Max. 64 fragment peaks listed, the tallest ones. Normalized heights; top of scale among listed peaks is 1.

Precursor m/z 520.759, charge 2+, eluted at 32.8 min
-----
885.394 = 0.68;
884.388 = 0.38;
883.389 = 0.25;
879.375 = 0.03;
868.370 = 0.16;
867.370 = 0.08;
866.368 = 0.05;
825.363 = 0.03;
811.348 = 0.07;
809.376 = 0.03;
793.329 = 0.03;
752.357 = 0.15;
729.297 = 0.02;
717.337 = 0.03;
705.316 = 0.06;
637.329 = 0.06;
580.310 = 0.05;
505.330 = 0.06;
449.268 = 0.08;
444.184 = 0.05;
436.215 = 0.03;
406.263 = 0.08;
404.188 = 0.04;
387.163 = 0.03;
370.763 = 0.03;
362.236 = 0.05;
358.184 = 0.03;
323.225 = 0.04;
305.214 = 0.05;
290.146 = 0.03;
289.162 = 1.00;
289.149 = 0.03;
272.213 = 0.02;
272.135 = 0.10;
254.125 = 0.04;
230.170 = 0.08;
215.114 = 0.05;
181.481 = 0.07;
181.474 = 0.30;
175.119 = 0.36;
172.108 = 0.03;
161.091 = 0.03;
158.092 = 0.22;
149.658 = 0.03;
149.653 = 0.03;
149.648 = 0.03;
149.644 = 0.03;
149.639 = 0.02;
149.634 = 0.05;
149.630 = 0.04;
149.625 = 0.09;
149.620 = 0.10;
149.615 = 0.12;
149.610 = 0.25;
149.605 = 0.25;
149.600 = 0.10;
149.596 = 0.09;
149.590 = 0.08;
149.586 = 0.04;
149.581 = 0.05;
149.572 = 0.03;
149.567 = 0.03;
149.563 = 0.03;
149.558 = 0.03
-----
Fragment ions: 175.119 [y1+] | 289.162 [y3+] | 404.188 [y4+] | 362.236 [b1+] | 449.268 [b2+] | 580.310 [b3+] | 637.329 [b4+] | 752.357 [b5+] | 809.376 [b6+] | 158.092 [y1-NH3+] | 215.114 [y2-NH3+] | 272.135 [y3-NH3+] | 387.163 [y4-NH3+] | 444.184 [y5-NH3+] | 305.214 [whole tag]
Peptide: (+304.21)-GSMGN(+0.98)GGR
Confidence: 0.99
Close rivals: none close
Calculated mass: 1039.5041 Da
Matched intensity: 35%
Backbone bonds with an ion: 7 of 7
Neutral mass: 1039.503 Da
Residues whose order the peaks leave open: none

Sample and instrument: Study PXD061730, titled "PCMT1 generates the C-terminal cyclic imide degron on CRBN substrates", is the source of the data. The study's record names Homo sapiens and Mus musculus. Experimental condition: run type: fraction series; material: hippocampus; tmt channels: wild type and Crbn knockout mice (4 each); fraction: 10. Digested with trypsin. MS2 spectra: HCD, acquired on Orbitrap Eclipse.